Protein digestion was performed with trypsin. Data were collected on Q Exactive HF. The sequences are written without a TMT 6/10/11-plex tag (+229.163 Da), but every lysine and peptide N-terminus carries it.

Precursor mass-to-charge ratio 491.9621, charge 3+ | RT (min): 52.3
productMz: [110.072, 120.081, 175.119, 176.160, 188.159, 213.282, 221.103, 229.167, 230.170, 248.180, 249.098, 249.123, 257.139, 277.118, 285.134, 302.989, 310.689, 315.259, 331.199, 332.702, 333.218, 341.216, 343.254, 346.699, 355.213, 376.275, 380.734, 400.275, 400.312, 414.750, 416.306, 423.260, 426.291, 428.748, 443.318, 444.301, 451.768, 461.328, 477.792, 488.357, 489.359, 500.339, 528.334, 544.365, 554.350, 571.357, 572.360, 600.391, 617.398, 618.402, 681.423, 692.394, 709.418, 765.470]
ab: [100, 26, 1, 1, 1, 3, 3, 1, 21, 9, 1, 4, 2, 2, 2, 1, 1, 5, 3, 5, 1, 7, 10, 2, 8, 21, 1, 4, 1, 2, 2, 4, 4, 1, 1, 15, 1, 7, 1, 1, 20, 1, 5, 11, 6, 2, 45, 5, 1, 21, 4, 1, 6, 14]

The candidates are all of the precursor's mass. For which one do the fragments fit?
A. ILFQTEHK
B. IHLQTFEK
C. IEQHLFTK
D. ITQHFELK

The answer is ITQHFELK, option D.

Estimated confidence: 99%
Peak annotations: [(110.072, "imm. H"), (572.360, "b3"), (120.081, "imm. F"), (376.275, "y1"), (618.402, "y3"), (230.170, "whole tag"), (489.359, "y2"), (444.301, "b2"), (765.470, "y4"), (544.365, "a3"), (343.254, "b1"), (355.213, "b4++"), (554.350, "b3-H2O"), (709.418, "b4"), (600.391, "y3-H2O"), (315.259, "a1"), (426.291, "b2-H2O"), (681.423, "a4"), (249.123, "int FE-CO"), (257.139, "int HF-CO"), (277.118, "int FE"), (285.134, "int HF"), (346.699, "b4-NH3++"), (416.306, "a2"), (428.748, "b5++"), (451.768, "y5++"), (692.394, "b4-NH3")]